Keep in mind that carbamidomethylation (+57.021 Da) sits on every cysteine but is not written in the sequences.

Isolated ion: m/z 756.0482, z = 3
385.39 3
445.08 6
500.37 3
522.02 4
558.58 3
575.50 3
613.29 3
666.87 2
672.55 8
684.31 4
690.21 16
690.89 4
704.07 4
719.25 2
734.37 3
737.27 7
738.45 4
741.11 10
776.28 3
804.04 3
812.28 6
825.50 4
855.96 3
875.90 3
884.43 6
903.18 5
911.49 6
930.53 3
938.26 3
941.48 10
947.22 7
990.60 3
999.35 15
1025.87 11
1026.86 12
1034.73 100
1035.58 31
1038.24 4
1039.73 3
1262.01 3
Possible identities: {"VVADDGSAATSDIISGINLAAQR with a sodium ion in place of a proton (+21.982 Da); the site is not settled": 0.90}
Source protein: Peptidase S8/S53 domain-containing protein (M408DRAFT_16108, A0A0C3BCK6)
Residues: 231-253
Taxon: Serendipita vermifera
Neutral mass: 2265.123 Da
Marked peaks: b4 (385.39), b5 (500.37), y10^2 (522.02), y6 (672.55), y13^2 (690.21), y14^2 (741.11), y8-NH3 (825.50), y19^2 (941.48), b20^2 (947.22), y20^2 (999.35), y21-H2O^2 or y21-NH3^2 (1025.87), y21^2 (1034.73)

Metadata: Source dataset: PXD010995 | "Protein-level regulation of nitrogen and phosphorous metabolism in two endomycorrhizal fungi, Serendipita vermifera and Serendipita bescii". Taxon: Serendipita vermifera MAFF 305830. Sample details: method: 2D LC-MS/MS, LTQ Orbitrap. The digesting enzyme was trypsin. Fragment tolerance: 0.5 m/z.